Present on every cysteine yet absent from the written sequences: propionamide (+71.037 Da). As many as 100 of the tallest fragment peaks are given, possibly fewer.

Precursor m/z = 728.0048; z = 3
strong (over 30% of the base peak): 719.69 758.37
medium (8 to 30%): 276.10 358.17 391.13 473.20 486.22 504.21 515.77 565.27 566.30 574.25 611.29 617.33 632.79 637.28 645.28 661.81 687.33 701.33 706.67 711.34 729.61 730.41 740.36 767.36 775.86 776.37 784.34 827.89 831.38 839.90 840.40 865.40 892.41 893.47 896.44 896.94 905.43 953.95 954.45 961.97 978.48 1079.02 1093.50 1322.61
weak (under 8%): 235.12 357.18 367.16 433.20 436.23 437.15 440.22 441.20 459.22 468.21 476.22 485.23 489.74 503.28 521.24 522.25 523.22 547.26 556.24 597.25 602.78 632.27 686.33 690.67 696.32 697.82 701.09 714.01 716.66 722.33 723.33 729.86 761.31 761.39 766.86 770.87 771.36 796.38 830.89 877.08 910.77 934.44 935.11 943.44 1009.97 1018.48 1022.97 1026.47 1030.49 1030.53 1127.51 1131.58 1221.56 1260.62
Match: M(+15.99)QDLQEVTQDLHYENFR [99%]
Modified residues: oxidation on M1; Chemical formula: C93H140N26O33S; Calculated monoisotopic mass: 2180.9797 Da; Precursor mass error: +5.9 ppm; Share of listed intensity explained: 41%; Cleavages seen: 12 of 16; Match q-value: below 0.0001; Protein match: Septin-2 (SEPTIN2, Q15019); Position in protein: 284-300; Specificity: one end was not made by the enzyme; Order not fixed by the main ion series: M1-Q2, H12-Y13, N15-R17
Peak identities: b2 = 276.10, int(QDL) = 357.18, b3 = 391.13, y6 2+ = 433.20, y3 = 436.23, b4-CH4SO = 440.22, a4 = 476.22, int(QDLQ) = 485.23, int(DLQE) = 486.22, y7 2+ = 489.74, b4 = 504.21, y8 2+ = 547.26, y4 = 565.27, y9-NH3 2+ = 602.78, y9 2+ = 611.29, b5 = 632.27, y10 2+ = 661.81, prec-CH4SO 3+ = 706.67, y11 2+ = 711.34, prec-NH3 3+ = 722.33, b6 = 761.31, y12-H2O 2+ = 766.86, y12-NH3 2+ = 767.36, y12 2+ = 775.86, y12 2+ M+1 = 776.37, b7-CH4SO = 796.38, y13-H2O 2+ = 830.89, y13-NH3 2+ = 831.38, y13 2+ = 839.90, y13 2+ M+1 = 840.40, y6 = 865.40, y14 2+ = 896.44, y14 2+ M+1 = 896.94, b8-H2O = 943.44, y15 2+ = 953.95, y15 2+ M+1 = 954.45, y7 = 978.48, y8 = 1093.50, y9 = 1221.56, y10 = 1322.61

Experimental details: Sample organism: Homo sapiens. Conditions of this sample: material: cerebral cortex; clinical group: chronic traumatic encephalopathy; extract: sarkosyl-insoluble fraction. enzyme=trypsin. Mass spectrometer: timsTOF Pro.